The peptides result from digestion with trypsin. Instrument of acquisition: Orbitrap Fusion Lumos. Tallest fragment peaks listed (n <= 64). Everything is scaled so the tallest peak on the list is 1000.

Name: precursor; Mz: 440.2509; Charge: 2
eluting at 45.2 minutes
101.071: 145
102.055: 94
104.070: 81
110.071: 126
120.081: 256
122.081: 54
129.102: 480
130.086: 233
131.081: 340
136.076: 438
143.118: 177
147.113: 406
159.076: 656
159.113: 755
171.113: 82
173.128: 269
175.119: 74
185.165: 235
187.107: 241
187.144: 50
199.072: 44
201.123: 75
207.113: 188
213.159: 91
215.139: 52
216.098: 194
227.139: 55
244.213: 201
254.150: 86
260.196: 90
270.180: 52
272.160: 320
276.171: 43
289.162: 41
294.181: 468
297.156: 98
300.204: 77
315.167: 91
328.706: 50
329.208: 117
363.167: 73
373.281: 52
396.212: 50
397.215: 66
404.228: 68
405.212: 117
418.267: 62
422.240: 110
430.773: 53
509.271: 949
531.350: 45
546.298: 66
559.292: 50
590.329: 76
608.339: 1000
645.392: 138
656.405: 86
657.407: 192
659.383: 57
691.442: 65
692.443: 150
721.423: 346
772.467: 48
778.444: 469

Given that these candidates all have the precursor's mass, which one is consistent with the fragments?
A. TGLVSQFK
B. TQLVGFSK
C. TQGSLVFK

TGLVSQFK, choice A. Matches among the b and y ions: 9 for A, 2 for B and 3 for C.

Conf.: 99%
Matched peaks: y1 147.113 | y2 294.181 | y3 422.240 | y4 509.271 | y5 608.339 | y6 721.423 | y7 778.444 | b2 159.076 | b3 272.160 | y1-H2O 129.102 | y1-NH3 130.086 | y2-H2O 276.171 | y3-H2O 404.228 | y3-NH3 405.212 | y5-H2O 590.329 | b3-H2O 254.150 | a2 131.081 | GL-CO internal 143.118 | VS-CO internal 159.113 | GL internal 171.113 | LV-CO internal 185.165 | VS internal 187.107 | LV internal 213.159 | SQ internal 216.098 | GLV internal 270.180 | VSQ-H2O internal 297.156 | VSQ internal 315.167 | SQF internal 363.167 | immonium Q 101.071 | immonium F 120.081